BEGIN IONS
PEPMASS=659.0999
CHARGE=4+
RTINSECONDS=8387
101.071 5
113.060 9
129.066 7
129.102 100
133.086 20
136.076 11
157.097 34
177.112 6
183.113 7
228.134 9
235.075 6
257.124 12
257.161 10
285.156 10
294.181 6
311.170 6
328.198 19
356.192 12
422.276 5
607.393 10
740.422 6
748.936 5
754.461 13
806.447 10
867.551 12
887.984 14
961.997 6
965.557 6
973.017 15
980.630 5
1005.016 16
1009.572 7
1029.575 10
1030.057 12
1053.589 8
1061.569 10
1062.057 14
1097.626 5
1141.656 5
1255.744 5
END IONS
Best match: GVAGAGVISM[Oxidation]YDQLQM[Oxidation]ILFGKKFK (secure, 99%)
Calculated mass: 2632.3757 Da | Backbone bonds with an ion: 14 of 23 | Protein: ADP,ATP carrier protein 2 (PET9, P18239) | Protein positions: 295-318 | Taxon: Saccharomyces cerevisiae | Residues whose order the peaks leave open: G1-V2, G6-I8, S9-M10, Q13-M16, G20-K21, F23-K24
Peak labels: 294.181 y2 +FK, 422.276 y3 +K, 607.393 y5 +GK, 754.461 y6 +F, 867.551 y7 +L, 980.630 y8 +I, 748.936 y12^2+, 806.447 y13^2+ +D, 887.984 y14^2+ +Y, 1005.016 y16^2+ +SM[Oxidation], 157.097 b2 +GV, 228.134 b3 +A, 285.156 b4 +G, 356.192 b5 +A, 740.422 y12-NH3^2+, 973.017 y16-CH4SO^2+, 129.102 a2, 257.161 a4, 328.198 a5, 129.066 int AG, 235.075 int SM[Oxidation], 257.124 int AGAG, 101.071 imm. Q, 136.076 imm. Y

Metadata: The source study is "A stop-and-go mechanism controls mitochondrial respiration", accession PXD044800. The sample was taken from Saccharomyces cerevisiae. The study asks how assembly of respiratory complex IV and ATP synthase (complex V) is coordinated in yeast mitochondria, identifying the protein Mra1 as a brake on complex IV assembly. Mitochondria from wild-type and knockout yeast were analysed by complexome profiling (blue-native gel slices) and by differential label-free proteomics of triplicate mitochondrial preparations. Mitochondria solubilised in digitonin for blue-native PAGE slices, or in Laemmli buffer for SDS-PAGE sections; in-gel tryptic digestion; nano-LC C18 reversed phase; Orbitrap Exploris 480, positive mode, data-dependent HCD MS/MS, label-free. The sample: material: mitochondria. The protein sample was treated with trypsin for digestion. The data come from Orbitrap Exploris 480.